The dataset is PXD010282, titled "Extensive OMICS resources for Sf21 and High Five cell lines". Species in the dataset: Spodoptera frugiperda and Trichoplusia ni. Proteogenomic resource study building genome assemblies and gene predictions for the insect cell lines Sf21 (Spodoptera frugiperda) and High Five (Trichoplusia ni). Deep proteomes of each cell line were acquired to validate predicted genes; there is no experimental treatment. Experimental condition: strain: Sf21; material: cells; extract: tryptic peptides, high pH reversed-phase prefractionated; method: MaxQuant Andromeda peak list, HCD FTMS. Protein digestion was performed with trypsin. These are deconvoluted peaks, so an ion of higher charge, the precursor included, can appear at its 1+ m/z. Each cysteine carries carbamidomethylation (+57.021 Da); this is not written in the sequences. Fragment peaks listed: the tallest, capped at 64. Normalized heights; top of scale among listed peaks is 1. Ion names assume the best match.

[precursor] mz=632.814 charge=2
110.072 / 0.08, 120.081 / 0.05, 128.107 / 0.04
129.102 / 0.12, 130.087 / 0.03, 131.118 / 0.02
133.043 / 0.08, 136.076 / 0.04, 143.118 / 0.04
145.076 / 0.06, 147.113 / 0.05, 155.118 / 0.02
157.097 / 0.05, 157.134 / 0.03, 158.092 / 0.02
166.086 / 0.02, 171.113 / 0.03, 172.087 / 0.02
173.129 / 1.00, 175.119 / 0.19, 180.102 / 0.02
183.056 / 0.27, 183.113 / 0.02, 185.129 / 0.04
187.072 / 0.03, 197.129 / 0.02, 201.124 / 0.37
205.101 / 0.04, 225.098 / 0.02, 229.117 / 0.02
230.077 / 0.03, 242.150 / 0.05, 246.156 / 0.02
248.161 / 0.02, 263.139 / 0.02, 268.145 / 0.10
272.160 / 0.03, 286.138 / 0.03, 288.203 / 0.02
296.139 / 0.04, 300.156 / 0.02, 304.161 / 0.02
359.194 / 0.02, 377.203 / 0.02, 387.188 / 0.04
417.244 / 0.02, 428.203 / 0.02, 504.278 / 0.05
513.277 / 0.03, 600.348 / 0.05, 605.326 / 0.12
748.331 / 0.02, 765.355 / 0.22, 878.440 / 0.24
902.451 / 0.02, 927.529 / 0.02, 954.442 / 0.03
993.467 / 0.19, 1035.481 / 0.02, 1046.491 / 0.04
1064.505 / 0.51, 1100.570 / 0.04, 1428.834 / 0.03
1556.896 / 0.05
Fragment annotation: 175.119 -> y1; 304.161 -> y2; 417.244 -> y3; 504.278 -> y4; 605.326 -> y5; 765.355 -> y6; 878.440 -> y7; 993.467 -> y8; 1064.505 -> y9; 201.124 -> b2; 272.160 -> b3; 387.188 -> b4; 158.092 -> y1-NH3; 748.331 -> y6-NH3; 1046.491 -> y9-H2O; 183.113 -> b2-H2O; 173.129 -> a2; 359.194 -> a4; 143.118 -> int. VA-CO; 171.113 -> int. VA; 187.072 -> int. AD; 229.117 -> int. DL; 286.138 -> int. VAD; 300.156 -> int. ADL; 133.043 -> immonium C(cam)
Putative peptide: TVADLCTSLER (prob. 90%); else TVADICTSLER (prob. 10%)
Mass alone cannot separate the I and L versions.
Formula: C51H89N15O20S
Calculated monoisotopic mass: 1263.6129 Da
Cleavages seen: 9 of 10
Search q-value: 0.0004
Measured neutral mass: 1263.613 Da
Specificity: one end was not made by the enzyme
Residues the ladder does not order: T1-V2